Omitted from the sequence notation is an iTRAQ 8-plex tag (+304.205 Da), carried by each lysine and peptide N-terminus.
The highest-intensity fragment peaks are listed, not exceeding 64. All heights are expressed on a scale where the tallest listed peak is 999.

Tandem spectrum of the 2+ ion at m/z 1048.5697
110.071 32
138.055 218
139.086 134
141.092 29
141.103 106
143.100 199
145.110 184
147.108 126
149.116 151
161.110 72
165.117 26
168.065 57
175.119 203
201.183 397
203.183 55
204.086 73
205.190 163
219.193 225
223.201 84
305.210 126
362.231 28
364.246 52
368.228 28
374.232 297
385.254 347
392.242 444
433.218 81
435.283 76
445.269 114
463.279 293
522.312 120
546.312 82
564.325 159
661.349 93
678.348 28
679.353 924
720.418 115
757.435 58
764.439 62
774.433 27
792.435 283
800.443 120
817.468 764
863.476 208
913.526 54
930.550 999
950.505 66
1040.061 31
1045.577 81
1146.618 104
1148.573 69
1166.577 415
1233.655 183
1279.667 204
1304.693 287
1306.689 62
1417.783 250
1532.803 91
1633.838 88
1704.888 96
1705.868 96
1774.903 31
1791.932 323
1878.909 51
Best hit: SATDIASTDLPPTHPIR - 0.99
Calculated monoisotopic mass: 2095.1216 Da
Precursor mass error: +1.5 ppm
Explained intensity: 70%
Backbone bonds with an ion: 14 of 16
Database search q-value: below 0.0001
Protein: 14-3-3 protein epsilon (YWHAE, A0A3Q1F165)
Protein's organism: Acanthochromis polyacanthus
Order not fixed by the main ion series: P12-T13, P15-I16
Assigned peaks: 175.119 y_1 | 385.254 y_3 | 522.312 y_4 | 720.418 y_6 | 817.468 y_7 | 930.550 y_8 | 1045.577 y_9 | 1146.618 y_10 | 1233.655 y_11 | 1304.693 y_12 | 1417.783 y_13 | 1532.803 y_14 | 1633.838 y_15 | 1704.888 y_16 | 392.242 b_1 | 463.279 b_2 | 564.325 b_3 | 679.353 b_4 | 792.435 b_5 | 863.476 b_6 | 950.505 b_7 | 1166.577 b_9 | 1279.667 b_10 | 368.228 y_3-NH3 | 800.443 y_7-NH3 | 913.526 y_8-NH3 | 445.269 b_2-H2O | 546.312 b_3-H2O | 661.349 b_4-H2O | 774.433 b_5-H2O | 1148.573 b_9-H2O | 364.246 a_1 | 435.283 a_2 | 764.439 a_5 | 1040.061 precursor-NH3^2 | 433.218 PPTH internal | 110.071 imm. H | 305.210 tag ion

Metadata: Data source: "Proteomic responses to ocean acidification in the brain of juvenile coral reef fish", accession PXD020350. Organism of origin: Acanthochromis polyacanthus. Conditions of this sample: material: whole brain; time: juvenile, 5 weeks old; extract: protein, tryptic peptides, SCX fractionated; mixed channels: control and elevated CO2 (short-term, long-term, inter-generational) for sensitive and tolerant parental phenotypes. Protease for the digest: trypsin. The mass spectrometer was Q Exactive HF.